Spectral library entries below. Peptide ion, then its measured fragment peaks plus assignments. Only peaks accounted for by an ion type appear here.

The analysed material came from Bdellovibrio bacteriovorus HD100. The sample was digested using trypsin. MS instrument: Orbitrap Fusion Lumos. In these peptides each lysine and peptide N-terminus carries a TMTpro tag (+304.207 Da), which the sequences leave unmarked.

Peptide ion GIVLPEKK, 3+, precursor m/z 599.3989
(451.32 100.0) [y1]
(574.39 58.5) [b3]
(1109.71 43.5) [y4]
(687.47 43.0) [b4]
(475.32 39.1) [b2]
(305.21 37.1) [cleaved tag]
(555.36 30.6) [y4++]
(362.23 23.7) [b1]
(447.33 13.9) [a2]
(895.56 10.7) [b6-H2O]
(784.52 9.0) [b5]
(442.32 8.4) [y2++]
Posterior probability: 99%

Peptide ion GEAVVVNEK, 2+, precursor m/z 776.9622
(760.45 100.0) [b5]
(661.38 97.4) [b4]
(694.41 70.9) [y3]
(859.52 64.5) [b6]
(451.32 55.5) [y1]
(793.47 53.5) [y4]
(562.31 45.4) [b3]
(892.54 41.1) [y5]
(491.28 35.2) [b2]
(580.36 22.7) [y2]
(1102.61 21.9) [b8]
(305.21 21.0) [cleaved tag]
(973.56 19.6) [b7]
(633.39 15.8) [a4]
(991.61 15.1) [y6]
(1062.65 13.2) [y7]
(767.95 11.7) [prec-H2O++]
(362.24 11.3) [b1]
(534.32 10.6) [a3]
(677.39 5.8) [y3-NH3]
(463.28 5.8) [a2]
Posterior probability: 99%

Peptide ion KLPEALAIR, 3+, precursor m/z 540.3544
(769.45 100.0) [y7]
(574.37 97.1) [b5++]
(666.43 59.7) [b7++]
(630.91 59.0) [b6++]
(369.26 55.4) [b1++]
(543.36 54.5) [y5]
(425.80 51.1) [b2++]
(882.54 42.1) [y8]
(271.18 17.2) [y2-NH3]
(305.21 17.1) [cleaved tag]
(342.21 13.6) [y3-NH3]
(359.24 12.1) [y3]
(472.32 10.0) [y4]
Posterior probability: 99%

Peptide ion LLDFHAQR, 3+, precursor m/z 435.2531
(374.21 100.0) [y3]
(646.41 87.2) [b3]
(256.14 55.6) [y4++]
(418.30 48.0) [b1]
(511.27 40.7) [y4]
(110.07 40.6) [imm. H]
(658.34 28.2) [y5]
(120.08 26.9) [imm. F]
(773.37 21.4) [y6]
(329.67 19.5) [y5++]
(175.12 18.2) [y1]
(886.45 17.1) [y7]
(793.48 15.6) [b4]
(531.38 15.6) [b2]
(285.13 14.2) [int. FH]
(303.18 13.7) [y2]
(390.30 13.2) [a1]
(305.21 8.9) [cleaved tag]
(765.48 8.1) [a4]
(494.25 6.1) [y4-NH3]
(257.14 5.7) [int. FH-CO]
(209.10 4.9) [int. HA]
(357.19 4.6) [y3-NH3]
(465.77 4.1) [b5++]
(356.17 3.8) [int. FHA]
(200.10 3.2) [int. AQ]
(286.15 3.1) [y2-NH3]
(641.31 2.9) [y5-NH3]
(400.16 2.7) [int. DFH]
(443.73 2.4) [y7++]
(869.43 2.0) [y7-NH3]
(756.34 1.7) [y6-NH3]
(513.24 1.6) [int. LDFH]
Posterior probability: 99%